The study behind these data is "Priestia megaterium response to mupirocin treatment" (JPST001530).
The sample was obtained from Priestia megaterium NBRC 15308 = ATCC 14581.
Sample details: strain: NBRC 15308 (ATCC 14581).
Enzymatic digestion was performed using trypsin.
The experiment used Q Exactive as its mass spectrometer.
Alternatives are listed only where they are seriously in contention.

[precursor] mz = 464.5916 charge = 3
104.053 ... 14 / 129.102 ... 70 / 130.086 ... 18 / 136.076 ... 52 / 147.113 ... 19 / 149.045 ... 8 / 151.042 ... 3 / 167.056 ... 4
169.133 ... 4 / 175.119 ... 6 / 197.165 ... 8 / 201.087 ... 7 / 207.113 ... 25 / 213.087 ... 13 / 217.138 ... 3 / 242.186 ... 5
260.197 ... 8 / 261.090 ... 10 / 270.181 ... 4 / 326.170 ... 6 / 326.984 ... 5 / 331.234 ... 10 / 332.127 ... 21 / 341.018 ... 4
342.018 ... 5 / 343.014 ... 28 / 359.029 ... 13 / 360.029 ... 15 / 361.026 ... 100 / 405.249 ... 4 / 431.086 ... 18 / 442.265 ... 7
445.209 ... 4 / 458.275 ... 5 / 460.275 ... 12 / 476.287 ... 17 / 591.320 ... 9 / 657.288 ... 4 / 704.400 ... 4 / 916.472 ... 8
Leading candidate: AYKLPDLMEAIK
Certainty: secure, 99%
Modified residues: none | Monoisotopic mass: 1390.7530 Da | Share of listed intensity explained: 55% | Cleavages seen: 7 of 11 | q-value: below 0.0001 | Protein match: Probable dual-specificity RNA methyltransferase RlmN (rlmN, A0A0B6ARG4) | Location: 249-260 | Taxon: Priestia megaterium | Precursor neutral mass: 1390.753 Da | Stretches of unproven order: A1-L4, P5-D6
Fragment assignments: imm(M) = 104.05, y1-H2O = 129.10, y1-NH3 = 130.09, imm(Y) = 136.08, y1 = 147.11, a2 = 207.11, y2-H2O = 242.19, y2 = 260.20, int. LPD = 326.17, y3 = 331.23, int. MEA = 332.13, int. YKL = 405.25, y4-H2O = 442.27, int. LMEA = 445.21, b4-H2O = 458.28, y4 = 460.28, b4 = 476.29, y5 = 591.32, int. PDLMEA = 657.29, y6 = 704.40, y8 = 916.47